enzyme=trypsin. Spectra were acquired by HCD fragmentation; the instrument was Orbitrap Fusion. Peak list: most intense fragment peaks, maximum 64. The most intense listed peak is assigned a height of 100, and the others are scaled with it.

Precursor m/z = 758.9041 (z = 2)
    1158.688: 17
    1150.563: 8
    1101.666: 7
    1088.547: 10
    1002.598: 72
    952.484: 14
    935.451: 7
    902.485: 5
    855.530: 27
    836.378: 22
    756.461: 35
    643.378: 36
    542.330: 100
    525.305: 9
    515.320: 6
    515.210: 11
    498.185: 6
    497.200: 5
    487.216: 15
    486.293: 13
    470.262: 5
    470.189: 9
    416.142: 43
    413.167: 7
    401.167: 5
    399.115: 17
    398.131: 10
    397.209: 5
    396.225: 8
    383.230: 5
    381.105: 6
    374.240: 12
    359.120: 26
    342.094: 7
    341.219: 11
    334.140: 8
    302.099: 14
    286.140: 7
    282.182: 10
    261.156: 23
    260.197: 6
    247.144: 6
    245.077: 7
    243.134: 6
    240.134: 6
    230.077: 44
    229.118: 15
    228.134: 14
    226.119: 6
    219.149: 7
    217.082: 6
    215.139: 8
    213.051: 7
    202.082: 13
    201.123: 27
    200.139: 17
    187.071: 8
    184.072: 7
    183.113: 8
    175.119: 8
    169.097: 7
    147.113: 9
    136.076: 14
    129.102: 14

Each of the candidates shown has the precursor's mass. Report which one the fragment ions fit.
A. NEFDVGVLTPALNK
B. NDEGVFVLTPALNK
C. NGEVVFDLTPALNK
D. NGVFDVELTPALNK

Answer B: NDEGVFVLTPALNK.

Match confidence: 0.99
Marked peaks: 129.10 y1-H2O, 147.11 y1, 169.10 int(PA), 187.07 int(EG), 200.14 int(LN-CO), 202.08 a2, 213.05 b2-NH3, 215.14 int(LT), 217.08 int(DE-CO), 219.15 int(VF-CO), 228.13 int(LN), 230.08 b2, 245.08 int(DE), 247.14 int(VF), 261.16 y2, 282.18 int(PAL), 286.14 int(EGV), 302.10 int(DEG), 342.09 b3-NH3, 359.12 b3, 374.24 y3, 383.23 int(LTPA), 396.23 int(PALN), 398.13 b4-H2O, 399.12 b4-NH3, 401.17 int(DEGV), 416.14 b4, 487.22 a5, 497.20 b5-H2O, 498.19 b5-NH3, 515.21 b5, 525.31 y5-NH3, 542.33 y5, 643.38 y6, 756.46 y7, 855.53 y8, 1002.60 y9, 1101.67 y10, 1158.69 y11